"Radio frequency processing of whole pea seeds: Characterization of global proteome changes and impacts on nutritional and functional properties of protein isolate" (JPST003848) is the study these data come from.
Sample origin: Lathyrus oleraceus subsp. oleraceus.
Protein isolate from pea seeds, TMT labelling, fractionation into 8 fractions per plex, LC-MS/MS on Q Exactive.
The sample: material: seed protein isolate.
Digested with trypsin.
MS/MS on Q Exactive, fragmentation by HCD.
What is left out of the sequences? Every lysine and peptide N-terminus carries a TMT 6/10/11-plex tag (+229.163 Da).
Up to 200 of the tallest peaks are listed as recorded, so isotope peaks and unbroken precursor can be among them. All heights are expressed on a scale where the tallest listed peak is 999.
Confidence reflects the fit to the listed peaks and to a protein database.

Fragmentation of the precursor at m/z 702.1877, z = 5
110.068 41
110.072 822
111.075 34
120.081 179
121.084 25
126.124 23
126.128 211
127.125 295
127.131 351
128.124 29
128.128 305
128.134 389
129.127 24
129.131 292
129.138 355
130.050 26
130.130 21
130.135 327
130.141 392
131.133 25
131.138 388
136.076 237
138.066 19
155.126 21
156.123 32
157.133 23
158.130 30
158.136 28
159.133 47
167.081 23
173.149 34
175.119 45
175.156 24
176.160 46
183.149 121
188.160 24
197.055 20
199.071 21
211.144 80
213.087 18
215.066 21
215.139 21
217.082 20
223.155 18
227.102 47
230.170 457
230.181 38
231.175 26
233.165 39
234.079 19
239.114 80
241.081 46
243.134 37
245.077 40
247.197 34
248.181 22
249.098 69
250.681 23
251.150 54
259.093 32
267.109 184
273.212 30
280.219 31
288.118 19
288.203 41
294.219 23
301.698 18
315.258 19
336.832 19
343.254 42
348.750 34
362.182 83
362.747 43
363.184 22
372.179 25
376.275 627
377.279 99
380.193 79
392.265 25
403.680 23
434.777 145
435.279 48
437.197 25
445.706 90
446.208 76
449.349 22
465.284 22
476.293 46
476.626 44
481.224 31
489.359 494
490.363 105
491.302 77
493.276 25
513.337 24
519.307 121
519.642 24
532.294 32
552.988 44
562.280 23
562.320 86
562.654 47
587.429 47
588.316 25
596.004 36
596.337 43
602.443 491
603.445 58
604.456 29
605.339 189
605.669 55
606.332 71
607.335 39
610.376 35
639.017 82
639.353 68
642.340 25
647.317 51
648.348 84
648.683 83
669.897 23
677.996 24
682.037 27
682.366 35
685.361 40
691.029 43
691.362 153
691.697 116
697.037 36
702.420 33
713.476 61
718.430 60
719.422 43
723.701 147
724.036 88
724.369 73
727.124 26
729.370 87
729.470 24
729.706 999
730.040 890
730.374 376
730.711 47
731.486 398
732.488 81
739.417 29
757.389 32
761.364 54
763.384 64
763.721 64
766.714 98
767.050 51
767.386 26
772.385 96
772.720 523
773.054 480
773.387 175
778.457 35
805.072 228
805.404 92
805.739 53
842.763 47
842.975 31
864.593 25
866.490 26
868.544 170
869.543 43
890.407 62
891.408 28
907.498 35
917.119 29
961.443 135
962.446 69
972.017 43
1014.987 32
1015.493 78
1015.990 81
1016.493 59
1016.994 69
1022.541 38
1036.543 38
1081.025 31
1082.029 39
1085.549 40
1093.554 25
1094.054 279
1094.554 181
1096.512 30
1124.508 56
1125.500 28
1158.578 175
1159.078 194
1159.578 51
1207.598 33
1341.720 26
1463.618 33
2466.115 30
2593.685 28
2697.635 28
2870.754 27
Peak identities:
m/z 110.072: imm(H)
m/z 111.075: imm(H) M+1
m/z 126.124: reporter
m/z 126.128: reporter
m/z 127.125: reporter
m/z 127.131: reporter
m/z 128.124: reporter
m/z 128.128: reporter
m/z 128.134: reporter
m/z 129.127: reporter
m/z 129.131: reporter
m/z 129.138: reporter
m/z 130.130: reporter
m/z 130.135: reporter
m/z 130.141: reporter
m/z 131.133: reporter
m/z 131.138: reporter
m/z 183.149: internal PL-CO
m/z 199.071: internal SE-H2O
m/z 211.144: internal PL
m/z 215.139: internal EI-CO
m/z 217.082: internal SE
m/z 223.155: internal IH-CO
m/z 227.102: internal EP
m/z 230.170: whole tag
m/z 231.175: whole tag M+1
m/z 239.114: internal HE-CO
m/z 241.081: internal EE-H2O
m/z 243.134: internal EI
m/z 245.077: internal ED
m/z 249.098: internal HE-H2O
m/z 251.150: internal IH
m/z 259.093: internal EE
m/z 267.109: internal HE
m/z 294.219: b1++
m/z 362.182: internal IHE-H2O
m/z 362.747: b2++
m/z 363.184: internal IHE-H2O M+1
m/z 376.275: y1
m/z 377.279: y1 M+1
m/z 380.193: internal IHE
m/z 434.777: y5++
m/z 435.279: y5++ M+1
m/z 476.293: b6+++
m/z 476.626: b6+++ M+1
m/z 489.359: y2
m/z 490.363: y2 M+1
m/z 493.276: internal LIHE
m/z 519.307: b7+++
m/z 519.642: b7+++ M+1
m/z 562.320: b8+++
m/z 562.654: b8+++ M+1
m/z 587.429: b1
m/z 602.443: y3
m/z 603.445: y3 M+1
m/z 605.339: b9+++
m/z 605.669: b9+++ M+1
m/z 648.348: b10+++
m/z 648.683: b10+++ M+1
m/z 691.362: b11+++
m/z 691.697: b11+++ M+1
m/z 713.476: y4-H2O
m/z 729.706: b12+++
m/z 730.040: b12+++ M+1
m/z 730.374: b12+++ M+2
m/z 730.711: b12+++ M+3
m/z 731.486: y4
m/z 732.488: y4 M+1
m/z 772.720: b13+++
m/z 773.054: b13+++ M+1
m/z 773.387: b13+++ M+2
m/z 778.457: b7++
m/z 805.072: b14+++
m/z 805.404: b14+++ M+1
m/z 805.739: b14+++ M+2
m/z 842.763: b15+++
m/z 842.975: b8++
m/z 868.544: y5
m/z 869.543: y5 M+1
m/z 907.498: b9++
m/z 972.017: b10++
m/z 1036.543: b11++
m/z 1085.549: b12-NH3++
m/z 1094.054: b12++
m/z 1094.554: b12++ M+1
m/z 1158.578: b13++
m/z 1159.078: b13++ M+1
m/z 1159.578: b13++ M+2
Proposed sequence: KHSEKEEEEEEDEPLIHEIIK
Match confidence: confident, 99%
Molecular formula: C143[13C]16H256N32[15N]4O51 | Precursor mass error: +1.6 ppm | Matched intensity: 75% | Backbone bonds with an ion: 17 of 20 | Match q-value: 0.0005 | Taxon: Pisum sativum | Measured neutral mass: 3505.902 Da